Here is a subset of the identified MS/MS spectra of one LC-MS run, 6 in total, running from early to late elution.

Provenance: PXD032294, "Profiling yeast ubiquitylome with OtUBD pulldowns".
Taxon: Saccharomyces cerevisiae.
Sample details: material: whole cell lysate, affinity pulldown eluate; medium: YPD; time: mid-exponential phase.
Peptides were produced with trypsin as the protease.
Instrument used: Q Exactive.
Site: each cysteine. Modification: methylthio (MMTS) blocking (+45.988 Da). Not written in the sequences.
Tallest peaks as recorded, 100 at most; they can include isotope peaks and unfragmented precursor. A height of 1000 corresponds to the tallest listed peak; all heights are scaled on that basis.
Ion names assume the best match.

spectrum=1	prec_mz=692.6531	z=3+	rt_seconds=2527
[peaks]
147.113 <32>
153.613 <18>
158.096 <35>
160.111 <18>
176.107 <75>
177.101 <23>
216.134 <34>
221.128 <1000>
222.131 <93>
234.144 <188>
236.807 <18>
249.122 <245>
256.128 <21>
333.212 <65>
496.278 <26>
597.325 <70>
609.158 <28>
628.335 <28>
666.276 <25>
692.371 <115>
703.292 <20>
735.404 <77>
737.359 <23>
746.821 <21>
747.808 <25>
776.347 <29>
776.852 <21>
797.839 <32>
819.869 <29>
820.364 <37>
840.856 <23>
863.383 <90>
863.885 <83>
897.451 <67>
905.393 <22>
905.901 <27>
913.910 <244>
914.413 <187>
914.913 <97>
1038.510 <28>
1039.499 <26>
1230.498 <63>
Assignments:
ion	m/z
y1	147.113
y2-H2O	216.134
a2	221.128
a2 isotope	222.131
y2	234.144
b2	249.122
y3	333.212
y4	496.278
y5	597.325
y13^2	776.347
y13^2 isotope	776.852
y14^2	819.869
y14^2 isotope	820.364
y15^2	863.383
y15^2 isotope	863.885
y16-NH3^2	905.393
y16-NH3^2 isotope	905.901
y16^2	913.910
y16^2 isotope	914.413
y16^2 2nd isotope	914.913
Best candidate: TFTSSSSNHEREDTYVSK picked at isotope +1
Match probability: 0.99
Calculated monoisotopic mass: 2073.9239 Da
Intensity explained: 76%
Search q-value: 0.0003
Residues whose order the peaks leave open: T1-F2, S6-D13

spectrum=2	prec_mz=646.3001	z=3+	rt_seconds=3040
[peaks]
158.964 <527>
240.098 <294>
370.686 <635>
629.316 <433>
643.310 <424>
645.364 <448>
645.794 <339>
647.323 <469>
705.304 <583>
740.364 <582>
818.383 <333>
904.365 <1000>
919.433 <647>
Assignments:
ion	m/z
b12-NH3^2	643.310
y6	705.304
y7	818.383
b8	904.365
y8	919.433
Best candidate: KDTDSENNITIAQDDEK picked at isotope +1
Match probability: 0.90
Calculated monoisotopic mass: 1934.8705 Da
Intensity explained: 44%
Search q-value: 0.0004
Residues whose order the peaks leave open: K1-N8, A12-K17

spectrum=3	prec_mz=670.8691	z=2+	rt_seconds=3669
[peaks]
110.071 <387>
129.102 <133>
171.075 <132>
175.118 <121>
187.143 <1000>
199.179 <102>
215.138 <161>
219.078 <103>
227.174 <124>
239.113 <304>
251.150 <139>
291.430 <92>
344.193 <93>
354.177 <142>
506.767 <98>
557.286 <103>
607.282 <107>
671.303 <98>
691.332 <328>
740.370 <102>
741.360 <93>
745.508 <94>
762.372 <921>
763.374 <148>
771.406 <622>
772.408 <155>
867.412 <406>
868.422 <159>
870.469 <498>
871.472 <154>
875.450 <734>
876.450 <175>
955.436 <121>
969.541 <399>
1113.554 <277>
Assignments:
ion	m/z
immonium H	110.071
y1	175.118
internal-IT-CO	187.143
a2	199.179
internal-IT	215.138
b2	227.174
internal-TH	239.113
internal-HL	251.150
y9^2	506.767
y10^2	557.286
y6	691.332
y7	762.372
y7 isotope	763.374
y8	875.450
y8 isotope	876.450
y10	1113.554
Best candidate: IITHLAENVSSR picked at isotope +1
Match probability: 0.99
Calculated monoisotopic mass: 1338.7256 Da
Intensity explained: 58%
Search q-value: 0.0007
Residues whose order the peaks leave open: E7-S11

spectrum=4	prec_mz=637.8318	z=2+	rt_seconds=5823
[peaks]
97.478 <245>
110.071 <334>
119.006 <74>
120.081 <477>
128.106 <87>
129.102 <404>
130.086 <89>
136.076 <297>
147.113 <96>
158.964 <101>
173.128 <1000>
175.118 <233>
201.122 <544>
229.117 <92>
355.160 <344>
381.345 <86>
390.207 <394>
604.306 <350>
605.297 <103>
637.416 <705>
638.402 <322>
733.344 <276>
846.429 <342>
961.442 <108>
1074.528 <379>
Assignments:
ion	m/z
a2	173.128
y1	175.118
b2	201.122
internal-LD	229.117
y3	390.207
y5	604.306
y6	733.344
y7	846.429
y8	961.442
y9	1074.528
Best candidate: TVLDLEVN[Deamidated]NTR
Match probability: 0.95
Calculated monoisotopic mass: 1273.6514 Da
Intensity explained: 50%
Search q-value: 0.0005
Residues whose order the peaks leave open: T1-V2, V7-N8, N9-T10

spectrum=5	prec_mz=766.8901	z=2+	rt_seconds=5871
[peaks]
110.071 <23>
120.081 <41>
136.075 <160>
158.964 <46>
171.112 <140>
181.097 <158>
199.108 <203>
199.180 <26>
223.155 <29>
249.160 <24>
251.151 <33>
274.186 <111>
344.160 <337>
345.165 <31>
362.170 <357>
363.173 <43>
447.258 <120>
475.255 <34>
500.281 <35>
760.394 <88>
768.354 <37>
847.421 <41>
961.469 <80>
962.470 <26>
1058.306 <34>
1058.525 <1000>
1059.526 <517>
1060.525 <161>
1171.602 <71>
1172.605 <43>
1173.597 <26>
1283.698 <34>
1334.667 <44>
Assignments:
ion	m/z
immonium Y	136.075
a2	171.112
b2-H2O	181.097
b2	199.108
y2	274.186
b3-H2O	344.160
b3-H2O isotope	345.165
b3	362.170
b3 isotope	363.173
a4	447.258
b4	475.255
y4	500.281
y6	760.394
y7	847.421
y8	961.469
y8 isotope	962.470
y9	1058.525
y9 isotope	1059.526
y9 2nd isotope	1060.525
y10	1171.602
y10 isotope	1172.605
y11	1334.667
Best candidate: PTYLPNSPYPEVR
Match probability: 0.99
Calculated monoisotopic mass: 1531.7671 Da
Intensity explained: 92%
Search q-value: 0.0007
Residues whose order the peaks leave open: P1-T2, P8-Y9, P10-E11, V12-R13

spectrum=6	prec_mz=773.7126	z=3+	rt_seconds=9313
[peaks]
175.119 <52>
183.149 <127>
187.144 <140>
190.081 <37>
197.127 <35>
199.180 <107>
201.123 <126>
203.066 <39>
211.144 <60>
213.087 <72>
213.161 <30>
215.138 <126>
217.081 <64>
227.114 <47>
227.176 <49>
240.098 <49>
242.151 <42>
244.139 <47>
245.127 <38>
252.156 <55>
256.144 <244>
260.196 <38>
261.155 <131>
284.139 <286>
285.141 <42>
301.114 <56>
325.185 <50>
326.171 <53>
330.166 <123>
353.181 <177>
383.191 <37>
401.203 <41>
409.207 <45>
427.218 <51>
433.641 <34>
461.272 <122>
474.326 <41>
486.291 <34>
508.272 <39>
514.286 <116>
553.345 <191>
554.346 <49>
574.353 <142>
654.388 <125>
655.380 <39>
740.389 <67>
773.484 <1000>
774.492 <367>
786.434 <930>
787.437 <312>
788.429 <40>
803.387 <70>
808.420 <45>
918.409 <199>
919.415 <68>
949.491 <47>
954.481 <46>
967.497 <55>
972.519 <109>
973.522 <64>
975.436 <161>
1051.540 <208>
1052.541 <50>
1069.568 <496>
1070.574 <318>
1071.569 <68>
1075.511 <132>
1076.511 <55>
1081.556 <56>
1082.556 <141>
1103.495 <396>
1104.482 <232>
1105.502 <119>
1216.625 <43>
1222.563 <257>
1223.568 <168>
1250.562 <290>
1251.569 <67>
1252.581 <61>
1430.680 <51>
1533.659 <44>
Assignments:
ion	m/z
internal-IT-CO	187.144
internal-PV	197.127
internal-TV	201.123
internal-PD	213.087
internal-VI	213.161
internal-IT	215.138
b2-NH3	227.114
b2	244.139
internal-FP	245.127
internal-PW-CO	256.144
y2	261.155
internal-PW	284.139
internal-PW isotope	285.141
internal-N[Deamidated]GQ	301.114
internal-PDI	326.171
internal-DIT	330.166
internal-PDIT	427.218
y4	461.272
b5	553.345
b5 isotope	554.346
y5	574.353
b6	654.388
y7	786.434
y7 isotope	787.437
b7	803.387
b8	918.409
b8 isotope	919.415
y8	972.519
y8 isotope	973.522
b9	975.436
y9	1069.568
y9 isotope	1070.574
y9 2nd isotope	1071.569
b10	1103.495
y10	1216.625
a11	1222.563
a11 isotope	1223.568
b11	1250.562
b11 isotope	1251.569
b11 2nd isotope	1252.581
Best candidate: SRPVITCN[Deamidated]GQFPWPDITVNK
Match probability: 0.99
Calculated monoisotopic mass: 2318.1188 Da
Intensity explained: 61%
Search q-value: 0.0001
Residues whose order the peaks leave open: S1-R2, P3-I5, P14-D15, T17-V18, N19-K20